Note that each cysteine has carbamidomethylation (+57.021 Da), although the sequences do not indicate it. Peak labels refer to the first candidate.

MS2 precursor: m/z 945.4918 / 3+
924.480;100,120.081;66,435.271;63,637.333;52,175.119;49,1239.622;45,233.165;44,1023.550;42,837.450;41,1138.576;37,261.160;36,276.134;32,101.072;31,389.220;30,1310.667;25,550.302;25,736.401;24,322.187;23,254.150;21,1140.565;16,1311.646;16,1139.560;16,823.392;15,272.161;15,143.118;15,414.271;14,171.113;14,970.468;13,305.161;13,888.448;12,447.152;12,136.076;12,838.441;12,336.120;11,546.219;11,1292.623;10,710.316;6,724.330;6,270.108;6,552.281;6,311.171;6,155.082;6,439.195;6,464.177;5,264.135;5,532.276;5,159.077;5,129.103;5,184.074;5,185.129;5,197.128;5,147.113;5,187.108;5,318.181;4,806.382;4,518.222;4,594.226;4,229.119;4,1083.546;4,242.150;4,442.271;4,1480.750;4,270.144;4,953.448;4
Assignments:
y1 +R 175.119
y2 +F 322.187
y3 +L 435.271
y4 +D 550.302
y5 +S 637.333
y6 +V 736.401
y7 +T 837.450
y8 +S 924.480
y9 +V 1023.550
y10 +D 1138.576
y11 +T 1239.622
y12 +A 1310.667
y14 +GL 1480.750
b2 +IF 261.160
b3 +Q 389.220
b4 +Y 552.281
b6 +GD 724.330
b7 +V 823.392
b8 +F 970.468
b9 +L 1083.546
b10 +G 1140.565
y2-NH3 305.161
b7-NH3 806.382
b8-NH3 953.448
a2 233.165
int(LG-CO) 143.118
int(TG) 159.077
int(LG) 171.113
int(LA) 185.129
int(VS) 187.108
int(DL) 229.119
int(GLA) 242.150
int(GLT-H2O) 254.150
int(GLT) 272.161
int(FQ) 276.134
int(FLG) 318.181
int(YGD) 336.120
int(FQY) 439.195
int(QYGD) 464.177
Imm-Q 101.072
Imm-F 120.081
Imm-Y 136.076
Best hit: IFQYGDVFLGLTGLATDVSTVSDLFR
Match probability: 99%
Explained intensity: 85%; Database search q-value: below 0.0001; From protein: Proteasome subunit beta (pcb-3, Q7SEN9); Taxon: Neurospora crassa; Observed mass: 2833.454 Da; Order not shown by the fragments: I1-F2, G5-D6, L11-T12, G13-L14

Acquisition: The sample is from Neurospora crassa. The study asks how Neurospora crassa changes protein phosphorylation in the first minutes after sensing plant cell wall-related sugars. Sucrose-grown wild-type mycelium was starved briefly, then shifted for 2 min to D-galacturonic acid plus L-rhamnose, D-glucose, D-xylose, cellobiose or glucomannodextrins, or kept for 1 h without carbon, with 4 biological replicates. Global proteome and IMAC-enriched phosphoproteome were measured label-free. Experimental condition: strain: FGSC 2489; genotype: wild type; medium: Vogel's salts, pre-grown on 2% sucrose; treatment: cellobiose; dose: 0.5%; time: 2 minute. The proteins underwent trypsin digestion. Note that the instrument was Q Exactive.